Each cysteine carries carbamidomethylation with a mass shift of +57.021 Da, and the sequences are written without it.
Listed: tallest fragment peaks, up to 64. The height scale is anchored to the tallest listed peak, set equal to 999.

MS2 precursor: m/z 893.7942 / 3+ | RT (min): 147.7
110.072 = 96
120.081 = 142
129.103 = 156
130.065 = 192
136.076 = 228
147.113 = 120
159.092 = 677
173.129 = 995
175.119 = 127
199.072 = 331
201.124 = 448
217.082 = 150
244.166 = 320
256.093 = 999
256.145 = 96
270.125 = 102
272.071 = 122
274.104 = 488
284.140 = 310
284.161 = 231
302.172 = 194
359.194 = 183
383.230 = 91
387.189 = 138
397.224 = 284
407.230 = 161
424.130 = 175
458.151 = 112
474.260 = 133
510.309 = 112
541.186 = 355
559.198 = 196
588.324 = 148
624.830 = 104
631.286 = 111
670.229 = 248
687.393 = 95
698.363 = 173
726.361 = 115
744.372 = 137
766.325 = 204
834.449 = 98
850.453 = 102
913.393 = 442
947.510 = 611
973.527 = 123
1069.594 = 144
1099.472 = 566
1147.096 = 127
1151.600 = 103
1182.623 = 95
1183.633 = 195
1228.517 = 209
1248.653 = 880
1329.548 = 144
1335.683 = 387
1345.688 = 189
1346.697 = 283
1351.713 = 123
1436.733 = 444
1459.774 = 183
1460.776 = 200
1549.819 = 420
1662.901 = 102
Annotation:
- 175.119: y1 +R
- 588.324: y4 +YHI
- 687.393: y5 +V
- 850.453: y6 +Y
- 947.510: y7 +P
- 474.260: y7++
- 1151.600: y9 +GF
- 1248.653: y10 +P
- 624.830: y10++
- 1335.683: y11 +S
- 1436.733: y12 +T
- 1549.819: y13 +L
- 1662.901: y14 +I
- 973.527: y16++ +PW
- 1147.096: y19++ +PSY
- 217.082: b2 +DT
- 274.104: b3 +G
- 387.189: b4 +L
- 199.072: b2-H2O
- 256.093: b3-H2O
- 359.194: a4
- 256.145: internal PW-CO
- 284.140: internal PW
- 284.161: internal LTS-H2O
- 302.172: internal LTS
- 397.224: internal PWI
- 510.309: internal PWIL
- 631.286: internal PSYPW
- 744.372: internal PSYPWI
- 110.072: imm(H)
- 120.081: imm(F)
- 136.076: imm(Y)
- 159.092: imm(W)
Top candidate: DTGLPSYPWILTSPGFPYVYHIR
Confidence in the match: 99%
Other possibilities: n/a
Formula: C130H183N29O33
Calculated mass: 2678.3533 Da
Precursor error: +2.8 ppm
Share of listed intensity explained: 55%
Backbone bonds with an ion: 15 of 22
Species: Homo sapiens
Precursor neutral mass: 2678.361 Da

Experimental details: Sample origin: Homo sapiens. Experimental condition: material: stimulated saliva; extract: LysC and trypsin digest; method: nano-LC C18 reversed phase, Q Exactive HF, top12 DDA HCD. Precursors were fragmented using HCD.